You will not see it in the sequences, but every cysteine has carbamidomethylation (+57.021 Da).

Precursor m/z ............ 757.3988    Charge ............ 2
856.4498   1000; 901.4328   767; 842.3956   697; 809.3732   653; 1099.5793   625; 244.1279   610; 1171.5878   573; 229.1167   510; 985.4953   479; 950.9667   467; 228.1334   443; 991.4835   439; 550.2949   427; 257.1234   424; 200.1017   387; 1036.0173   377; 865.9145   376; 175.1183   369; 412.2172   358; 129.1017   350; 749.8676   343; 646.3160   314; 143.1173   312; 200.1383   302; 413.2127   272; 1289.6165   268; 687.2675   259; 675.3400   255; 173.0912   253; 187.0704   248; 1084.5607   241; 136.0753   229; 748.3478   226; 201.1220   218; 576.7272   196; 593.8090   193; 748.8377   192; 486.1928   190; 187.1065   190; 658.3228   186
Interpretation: VEVSPSGAVTLNGQR (confidence 90%)
PTMs: none
Elemental formula: C63H108N20O23
Theoretical neutral mass: 1512.7896 Da
Precursor mass error: -4.3 ppm
Matched intensity: 19%
Bond coverage: 4 of 14
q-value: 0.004
Residues whose order the peaks leave open: V1-E2, P5-Q14
Ions assigned: 175.1183 -> y1, 201.1220 -> a2, 229.1167 -> b2, 550.2949 -> y11²⁺, 593.8090 -> y12²⁺, 985.4953 -> y10-NH3, 1099.5793 -> y11

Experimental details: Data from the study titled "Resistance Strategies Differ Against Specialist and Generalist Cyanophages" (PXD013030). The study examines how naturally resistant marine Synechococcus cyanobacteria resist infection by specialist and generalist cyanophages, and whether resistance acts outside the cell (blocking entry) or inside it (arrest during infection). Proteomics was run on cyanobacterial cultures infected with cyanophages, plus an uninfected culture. The sample: organism: Synechococcus; treatment: cyanophage infection. For digestion, trypsin was used. Acquisition details: instrument Q Exactive, fragmentation HCD.